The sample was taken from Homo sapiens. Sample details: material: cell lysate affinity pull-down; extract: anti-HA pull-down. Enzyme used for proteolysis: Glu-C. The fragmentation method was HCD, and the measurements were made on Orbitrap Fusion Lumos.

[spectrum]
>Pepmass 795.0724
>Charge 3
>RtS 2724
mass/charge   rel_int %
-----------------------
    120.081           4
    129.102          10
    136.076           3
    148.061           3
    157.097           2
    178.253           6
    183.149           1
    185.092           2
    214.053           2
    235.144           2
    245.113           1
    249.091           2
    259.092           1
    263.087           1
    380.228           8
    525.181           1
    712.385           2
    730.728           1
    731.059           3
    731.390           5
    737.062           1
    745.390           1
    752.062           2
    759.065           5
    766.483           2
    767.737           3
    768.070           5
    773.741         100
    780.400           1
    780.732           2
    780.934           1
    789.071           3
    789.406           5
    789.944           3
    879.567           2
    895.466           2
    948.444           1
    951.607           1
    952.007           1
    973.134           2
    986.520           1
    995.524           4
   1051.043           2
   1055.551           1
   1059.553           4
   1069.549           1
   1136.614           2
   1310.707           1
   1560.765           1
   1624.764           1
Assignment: TM(ox)QSLNDRLASYLDRVRSLE
P(correct): 60%
Assignments: 773.741 [p-CH4SO^3], 380.228 [y6^2], 789.406 [p-NH3^3], 1059.553 [y18-NH3^2], 995.524 [y17-NH3^2], 136.076 [immonium Y], 148.061 [y1], 789.071 [p-H2O^3], 895.466 [y15-NH3^2], 249.091 [b2], 185.092 [b2-CH4SO], 952.007 [y16-NH3^2], 1560.765 [b14-CH4SO], 1624.764 [b14], 780.934 [y13-NH3^2]